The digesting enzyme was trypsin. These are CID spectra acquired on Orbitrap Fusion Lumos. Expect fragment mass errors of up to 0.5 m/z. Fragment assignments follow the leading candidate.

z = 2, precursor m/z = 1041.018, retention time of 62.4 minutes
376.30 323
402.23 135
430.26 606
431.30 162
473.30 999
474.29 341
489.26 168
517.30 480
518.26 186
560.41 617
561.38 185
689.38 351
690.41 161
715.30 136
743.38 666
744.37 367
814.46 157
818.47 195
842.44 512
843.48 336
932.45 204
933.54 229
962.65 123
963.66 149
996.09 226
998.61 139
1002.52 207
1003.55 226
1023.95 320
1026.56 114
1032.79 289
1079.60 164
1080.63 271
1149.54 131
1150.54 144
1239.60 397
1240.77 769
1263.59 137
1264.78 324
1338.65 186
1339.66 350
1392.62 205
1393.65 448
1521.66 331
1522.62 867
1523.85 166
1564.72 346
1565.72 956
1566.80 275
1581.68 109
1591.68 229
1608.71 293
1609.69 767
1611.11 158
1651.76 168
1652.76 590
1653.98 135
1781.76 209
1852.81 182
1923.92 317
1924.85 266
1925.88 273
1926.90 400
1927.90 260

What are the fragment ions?
376.30: y1 +K[TMT6plex]
473.30: y2 +P
560.41: y3 +S
689.38: y4 +E
818.47: y5 +E
932.45: y6 +N
1079.60: y7 +F
1239.60: y8 +C[Carbamidomethyl]
1338.65: y9 +V
1564.72: y11 +PE
1651.76: y12 +S
430.26: b2 +[TMT6plex]-AE
517.30: b3 +S
743.38: b5 +PE
842.44: b6 +V
1002.52: b7 +C[Carbamidomethyl]
1149.54: b8 +F
1263.59: b9 +N
1392.62: b10 +E
1521.66: b11 +E
1608.71: b12 +S
1591.68: b12-17
402.23: a2
489.26: a3
715.30: a5
814.46: a6
431.30: b2 M+1
474.29: y2 M+1
518.26: b3 M+1
561.38: y3 M+1
690.41: y4 M+1
744.37: b5 M+1
843.48: b6 M+1

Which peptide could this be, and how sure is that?
[TMT6plex]-AESPEVC[Carbamidomethyl]FNEESPK[TMT6plex], near certain

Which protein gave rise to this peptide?
Afamin (AFM, P43652), residues 583 to 596.